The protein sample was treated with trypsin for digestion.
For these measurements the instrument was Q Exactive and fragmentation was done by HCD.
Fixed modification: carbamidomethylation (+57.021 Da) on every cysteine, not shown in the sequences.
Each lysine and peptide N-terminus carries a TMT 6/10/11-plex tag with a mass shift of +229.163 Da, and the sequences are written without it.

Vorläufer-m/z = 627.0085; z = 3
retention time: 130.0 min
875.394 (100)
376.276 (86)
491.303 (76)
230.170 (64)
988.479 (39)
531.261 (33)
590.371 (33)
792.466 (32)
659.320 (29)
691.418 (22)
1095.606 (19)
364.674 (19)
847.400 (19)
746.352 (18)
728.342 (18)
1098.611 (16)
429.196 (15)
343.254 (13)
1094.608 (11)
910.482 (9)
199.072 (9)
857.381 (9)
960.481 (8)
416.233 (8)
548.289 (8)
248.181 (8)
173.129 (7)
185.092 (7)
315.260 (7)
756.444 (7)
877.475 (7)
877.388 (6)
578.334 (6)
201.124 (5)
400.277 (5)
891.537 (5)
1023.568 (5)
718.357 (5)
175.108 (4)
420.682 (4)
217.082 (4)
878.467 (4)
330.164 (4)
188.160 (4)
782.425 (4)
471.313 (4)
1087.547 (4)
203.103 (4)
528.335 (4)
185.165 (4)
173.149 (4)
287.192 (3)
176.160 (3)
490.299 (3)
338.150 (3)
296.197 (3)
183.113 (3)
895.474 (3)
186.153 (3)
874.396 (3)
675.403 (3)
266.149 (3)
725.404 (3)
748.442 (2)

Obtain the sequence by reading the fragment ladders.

Charge 3+ and m/z 627.0085 put the neutral mass of the precursor at 1878.004 Da.

From the C-terminus, the y series, with water plus one proton (19.018) as its origin:
y1 376.276: +357.258 = K(+229.16)
y2 491.303: +115.027 = D
y3 590.371: +99.068 = V
y4 691.418: +101.047 = T
y5 792.466: +101.048 = T
y6 891.537: +99.071 = V
Remainder from the last y ion to MH+: 987.47 = a stretch of undetermined residues

b series, N-terminal end first, starting from the mass of a proton (1.007):
b1 287.192: +286.185 = G with the terminal +229.16
b2 416.233: +129.041 = E
b3 531.261: +115.028 = D
b4 659.320: +128.059 = Q
b5 746.352: +87.032 = S
b6 875.394: +129.042 = E
b7 988.479: +113.085 = L/I
b8 1087.547: +99.068 = V

Peptide matched to the spectrum: GEDQSELVTTVDK, computed mass 1877.999 Da. Note that the steps do not separate L from I.

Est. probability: 99%
Peaks accounted for: 875.394: b6, 376.276: y1, 491.303: y2, 230.170: tag ion, 988.479: b7, 531.261: b3, 590.371: y3, 792.466: y5, 659.320: b4, 691.418: y4, 847.400: a6, 746.352: b5, 728.342: b5-H2O, 199.072: int SE-H2O, 857.381: b6-H2O, 960.481: a7, 416.233: b2, 173.129: int VT-CO, 185.092: int TT-H2O, 201.124: int VT, 891.537: y6, 718.357: a5, 175.108: int TT-CO, 217.082: int SE, 330.164: int SEL, 1087.547: b8, 203.103: int TT, 287.192: b1, 183.113: int VT-H2O